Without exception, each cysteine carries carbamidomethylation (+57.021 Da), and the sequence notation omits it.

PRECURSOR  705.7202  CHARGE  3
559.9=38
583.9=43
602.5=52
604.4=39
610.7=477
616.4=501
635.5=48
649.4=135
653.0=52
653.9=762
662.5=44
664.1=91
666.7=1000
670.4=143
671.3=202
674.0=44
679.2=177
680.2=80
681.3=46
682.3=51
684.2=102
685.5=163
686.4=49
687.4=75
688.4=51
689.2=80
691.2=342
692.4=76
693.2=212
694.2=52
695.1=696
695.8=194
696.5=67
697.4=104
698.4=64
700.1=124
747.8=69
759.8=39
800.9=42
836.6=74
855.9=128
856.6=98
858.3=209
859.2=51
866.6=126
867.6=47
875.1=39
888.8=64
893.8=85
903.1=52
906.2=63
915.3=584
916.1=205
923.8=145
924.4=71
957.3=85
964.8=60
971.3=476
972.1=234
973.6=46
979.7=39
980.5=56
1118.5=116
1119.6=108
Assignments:
y17++	875.1
y18++	923.8
y18+++	616.4
y19+++	649.4
b7	691.2
b13++	671.3
b16++	800.9
b18++	858.3
b20++	971.3
parent-H2O+++	700.1
b7 iso1	692.4
Match: AVVPPARPRPTQAATSGGPER [high, 98%]
Elemental formula: C90H151N31O28
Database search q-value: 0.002
Species: Mus musculus
Observed mass: 2114.139 Da
Order not fixed by the main ion series: A1-V2, P5-R7, P8-A13, A14-S16, P19-E20

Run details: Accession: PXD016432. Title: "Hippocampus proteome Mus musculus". Material from Mus musculus was analysed. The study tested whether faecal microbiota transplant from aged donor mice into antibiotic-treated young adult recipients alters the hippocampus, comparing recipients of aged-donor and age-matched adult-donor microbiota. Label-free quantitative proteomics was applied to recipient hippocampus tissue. The protease here was trypsin. Instrument: Orbitrap Fusion ETD (fragmentation by CID). Fragment m/z values are accurate only to about 0.5.